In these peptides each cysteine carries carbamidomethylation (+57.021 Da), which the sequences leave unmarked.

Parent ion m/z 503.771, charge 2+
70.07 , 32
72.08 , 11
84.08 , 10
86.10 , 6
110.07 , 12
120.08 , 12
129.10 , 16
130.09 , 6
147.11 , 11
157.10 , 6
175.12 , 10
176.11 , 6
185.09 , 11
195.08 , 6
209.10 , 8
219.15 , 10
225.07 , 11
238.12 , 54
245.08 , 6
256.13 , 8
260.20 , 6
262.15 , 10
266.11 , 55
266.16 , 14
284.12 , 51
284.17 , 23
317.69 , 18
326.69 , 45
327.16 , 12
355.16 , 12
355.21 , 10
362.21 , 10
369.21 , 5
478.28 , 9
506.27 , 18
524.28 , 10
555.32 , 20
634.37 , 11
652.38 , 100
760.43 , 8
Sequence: [-17.0265]-QTAAPSLAHK
Confidence: near certain, 99%
PTMs: cyclisation to pyroglutamate on the N-terminus
Elemental formula: C44H71N13O14
Calculated mass: 1005.5243 Da
Share of listed intensity explained: 74%
Bonds covered: 6 of 9
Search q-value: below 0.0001
Protein: Pyruvate dehydrogenase (Acetyl-transferring) E1 component subunit alpha (pdhA, A0ABY6IHU1)
Position in protein: 221-230
Taxon: Streptomyces peucetius
Measured neutral mass: 1005.527 Da
What each peak is: 147.11 -> y1 | 284.17 -> y2 | 355.21 -> y3 | 555.32 -> y5 | 652.38 -> y6 | 326.69 -> y6²⁺ | 362.21 -> y7²⁺ | 284.12 -> b3 | 355.16 -> b4 | 129.10 -> y1-H2O | 130.09 -> y1-NH3 | 266.16 -> y2-H2O | 634.37 -> y6-H2O | 317.69 -> y6-H2O²⁺ | 195.08 -> b2-H2O | 266.11 -> b3-H2O | 185.09 -> a2 | 256.13 -> a3 | 209.10 -> internal-AH | 369.21 -> internal-APSL | 506.27 -> internal-PSLAH | 70.07 -> imm P | 84.08 -> imm K-NH3 | 86.10 -> imm L/I | 110.07 -> imm H

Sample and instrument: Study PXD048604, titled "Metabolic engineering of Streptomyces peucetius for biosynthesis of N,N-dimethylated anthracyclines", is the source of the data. The sample under study is from Streptomyces peucetius subsp. caesius. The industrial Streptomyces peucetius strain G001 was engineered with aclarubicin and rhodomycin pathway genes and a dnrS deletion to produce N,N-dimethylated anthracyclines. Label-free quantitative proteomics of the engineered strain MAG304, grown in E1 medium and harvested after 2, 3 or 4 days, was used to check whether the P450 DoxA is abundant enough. enzyme=trypsin. The instrument in this experiment was Q Exactive HF; ions were fragmented by HCD.